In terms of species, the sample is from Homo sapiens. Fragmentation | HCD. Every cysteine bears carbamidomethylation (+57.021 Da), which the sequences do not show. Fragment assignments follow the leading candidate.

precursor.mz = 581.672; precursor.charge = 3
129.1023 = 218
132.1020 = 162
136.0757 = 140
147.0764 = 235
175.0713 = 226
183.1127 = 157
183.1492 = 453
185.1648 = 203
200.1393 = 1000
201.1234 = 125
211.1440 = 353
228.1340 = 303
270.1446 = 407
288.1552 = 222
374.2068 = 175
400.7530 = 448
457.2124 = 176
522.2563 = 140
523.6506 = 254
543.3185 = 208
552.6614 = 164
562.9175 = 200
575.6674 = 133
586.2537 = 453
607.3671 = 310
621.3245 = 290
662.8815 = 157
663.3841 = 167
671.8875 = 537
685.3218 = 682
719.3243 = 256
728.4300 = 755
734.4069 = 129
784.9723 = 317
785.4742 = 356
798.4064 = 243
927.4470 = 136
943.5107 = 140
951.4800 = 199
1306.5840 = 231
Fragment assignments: 132.10 [y1 +L] | 400.75 [y9(2+)] | 543.32 [y12(2+) +GLD] | 607.37 [y13(2+) +K] | 671.89 [y14(2+) +E] | 728.43 [y15(2+) +L] | 784.97 [y16(2+) +L] | 523.65 [y16(3+)] | 552.66 [y17(3+) +S] | 175.07 [b2 +SS] | 288.16 [b3 +L] | 943.51 [b9] | 228.13 [y3-H2O] | 662.88 [y14-H2O(2+)] | 270.14 [b3-H2O] | 147.08 [a2] | 575.67 [precursor-H2O(3+)] | 663.38 [y14-H2O(2+) isotope] | 785.47 [y16(2+) isotope]
Shortlist:
1) SSLLEKGLDGAKKAVGGL 90%
Elemental formula: C76H135N21O25; Monoisotopic mass: 1741.9938 Da; Matched intensity: 48%; Species: Homo sapiens